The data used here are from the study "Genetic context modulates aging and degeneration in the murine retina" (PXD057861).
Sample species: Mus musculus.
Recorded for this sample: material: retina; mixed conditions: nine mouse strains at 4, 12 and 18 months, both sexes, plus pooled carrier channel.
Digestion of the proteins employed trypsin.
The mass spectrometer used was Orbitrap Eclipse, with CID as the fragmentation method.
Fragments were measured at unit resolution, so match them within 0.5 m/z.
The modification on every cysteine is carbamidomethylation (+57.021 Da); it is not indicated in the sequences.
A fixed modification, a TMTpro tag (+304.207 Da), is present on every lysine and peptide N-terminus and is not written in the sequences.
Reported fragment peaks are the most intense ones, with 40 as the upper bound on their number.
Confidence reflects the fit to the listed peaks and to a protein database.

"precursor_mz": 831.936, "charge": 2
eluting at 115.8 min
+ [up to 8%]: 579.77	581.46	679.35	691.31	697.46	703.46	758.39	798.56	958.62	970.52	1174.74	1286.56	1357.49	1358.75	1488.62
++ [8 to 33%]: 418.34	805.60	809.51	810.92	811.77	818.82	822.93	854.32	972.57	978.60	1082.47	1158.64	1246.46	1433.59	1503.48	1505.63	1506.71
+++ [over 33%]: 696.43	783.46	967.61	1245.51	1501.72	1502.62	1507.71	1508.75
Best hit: LYDLYWQAMR [99%]
PTMs: only the fixed ones
Chemical formula: C72[13C]7H116N16[15N]2O19S
Intensity explained: 47%
Cleavages seen: 7 of 9
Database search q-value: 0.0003
Protein: Myb-binding protein 1A (Mybbp1a, Q7TPV4)
Taxon: Mus musculus
Ions assigned:
y5	691.31
y6	854.32
y7	967.61
y8	1082.47
y9	1245.51
b1	418.34
b2	581.46
b3	696.43
b4	809.51
b5	972.57
b6	1158.64
b7	1286.56
b3-NH3	679.35
parent-H2O²⁺	822.93
b3+i	697.46
y9+i	1246.46